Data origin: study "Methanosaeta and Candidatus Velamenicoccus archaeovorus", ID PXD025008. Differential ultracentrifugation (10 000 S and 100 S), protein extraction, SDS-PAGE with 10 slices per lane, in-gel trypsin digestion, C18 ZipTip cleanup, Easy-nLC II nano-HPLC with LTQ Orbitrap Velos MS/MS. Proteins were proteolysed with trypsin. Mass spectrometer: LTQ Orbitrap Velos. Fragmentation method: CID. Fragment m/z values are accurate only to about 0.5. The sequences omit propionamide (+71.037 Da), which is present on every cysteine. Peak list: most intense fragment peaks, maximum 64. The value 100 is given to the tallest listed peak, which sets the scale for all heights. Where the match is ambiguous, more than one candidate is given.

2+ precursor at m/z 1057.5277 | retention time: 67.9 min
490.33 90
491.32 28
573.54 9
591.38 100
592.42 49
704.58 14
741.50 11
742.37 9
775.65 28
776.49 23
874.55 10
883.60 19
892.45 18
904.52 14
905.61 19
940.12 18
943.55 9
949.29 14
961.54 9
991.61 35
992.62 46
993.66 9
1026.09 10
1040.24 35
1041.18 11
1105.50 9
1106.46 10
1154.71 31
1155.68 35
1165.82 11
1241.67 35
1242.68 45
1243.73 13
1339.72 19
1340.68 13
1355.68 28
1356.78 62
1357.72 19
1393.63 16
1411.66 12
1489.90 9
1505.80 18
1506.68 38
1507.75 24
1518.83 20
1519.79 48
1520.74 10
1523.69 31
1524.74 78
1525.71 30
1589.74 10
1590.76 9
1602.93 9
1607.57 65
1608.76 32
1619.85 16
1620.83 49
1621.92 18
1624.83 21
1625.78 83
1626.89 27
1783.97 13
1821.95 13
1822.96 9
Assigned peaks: 591.38 is y5; 490.33 is y4; 592.42 is y5 iso1; 1506.68 is b13-NH3; 1241.67 is y11; 991.61 is y9; 1523.69 is b13; 1154.71 is y10; 491.32 is y4 iso1; 1355.68 is y12; 1507.75 is b13-NH3 iso1; 1624.83 is b14; 1518.83 is y13; 1339.72 is b11; 1505.80 is b13-H2O; 1619.85 is y14; 1393.63 is b12-NH3; 904.52 is y8; 704.58 is y6; 1340.68 is b11 iso1; 741.50 is b6-H2O; 1106.46 is b9-NH3; 943.55 is b8-NH3; 1105.50 is b9-H2O
Possible peptides:
* FALYTYNSYSEAITPVFK (0.99)
Molecular formula: C102H144N20O29
Intensity explained: 40%
Cleavages seen: 11 of 17
Order not fixed by the main ion series: F1-Y4, P15-K18